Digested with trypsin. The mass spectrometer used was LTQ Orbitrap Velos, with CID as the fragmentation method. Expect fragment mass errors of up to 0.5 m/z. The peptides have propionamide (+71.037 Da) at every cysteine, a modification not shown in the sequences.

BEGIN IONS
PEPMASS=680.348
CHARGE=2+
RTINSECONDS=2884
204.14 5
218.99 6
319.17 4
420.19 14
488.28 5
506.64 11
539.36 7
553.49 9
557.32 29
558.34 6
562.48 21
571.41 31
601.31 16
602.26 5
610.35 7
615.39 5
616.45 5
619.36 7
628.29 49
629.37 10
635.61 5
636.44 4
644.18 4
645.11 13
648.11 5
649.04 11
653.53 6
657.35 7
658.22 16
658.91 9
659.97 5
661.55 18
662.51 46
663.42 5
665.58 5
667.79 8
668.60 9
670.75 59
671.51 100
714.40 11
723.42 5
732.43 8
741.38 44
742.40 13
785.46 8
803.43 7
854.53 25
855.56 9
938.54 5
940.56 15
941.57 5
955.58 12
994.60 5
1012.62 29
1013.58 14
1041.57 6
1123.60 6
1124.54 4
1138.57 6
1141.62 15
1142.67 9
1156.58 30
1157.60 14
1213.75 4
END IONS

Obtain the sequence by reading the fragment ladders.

The precursor has m/z 680.348 and charge 2+, which gives a neutral mass of 1358.681 Da.

Reading the y ions from the C-terminus, with water plus a proton (19.018) as the start:
y2 204.14: +185.12 = a gap consistent with A + N, or G + K/Q
y3 319.17: +115.03 = D
y4 420.19: +101.02 = T
y5 557.32: +137.13 = H
y6 628.29: +70.97 = A
y7 741.38: +113.09 = L/I
y8 854.53: +113.15 = L/I
y9 955.58: +101.05 = T
y10 1012.62: +57.04 = G
y11 1141.62: +129.00 = E
Between the last y ion and the whole peptide (MH+): 218.07 = a gap consistent with A + F, or A + M(+15.99), or M + S

b ions read from the N-terminal end; the starting point is a proton (1.007):
b ion 619.36: +618.35 = a gap, left open
b ion 732.43: +113.07 = L/I
b ion 803.43: +71.00 = A
b ion 940.56: +137.13 = H
b ion 1041.57: +101.01 = T
b ion 1156.58: +115.01 = D
b ion 1213.75: +57.17 = G
Mass difference, last b ion to MH+ minus H2O: 127.93 = K/Q

Reading, N- to C-terminus: [218.07 Da]EGTLLAHTDG(K/Q) (unresolved stretches are given as masses). Leu and Ile weigh the same, so both are written L.

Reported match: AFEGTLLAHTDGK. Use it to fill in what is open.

218.07: AF, 218.106 by calculation
Its calculated mass is 1358.683 Da, and the precursor gives 1358.681.

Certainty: 99%
Labelled peaks:
204.14  y2
319.17  y3
420.19  y4
488.28  b5-H2O
539.36  y5-H2O
557.32  y5
558.34  y5 isotope
562.48  y11-H2O++
571.41  y11++
601.31  b6-H2O
602.26  b6-H2O isotope
610.35  y6-H2O
619.36  b6
628.29  y6
629.37  y6 isotope
645.11  y12++
671.51  parent-H2O++
714.40  b7-H2O
723.42  y7-H2O
732.43  b7
741.38  y7
742.40  y7 isotope
785.46  b8-H2O
803.43  b8
854.53  y8
855.56  y8 isotope
938.54  y9-NH3
940.56  b9
941.57  b9 isotope
955.58  y9
994.60  y10-H2O
1012.62  y10
1013.58  y10 isotope
1041.57  b10
1123.60  y11-H2O
1138.57  b11-H2O
1141.62  y11
1142.67  y11 isotope
1156.58  b11
1157.60  b11 isotope
1213.75  b12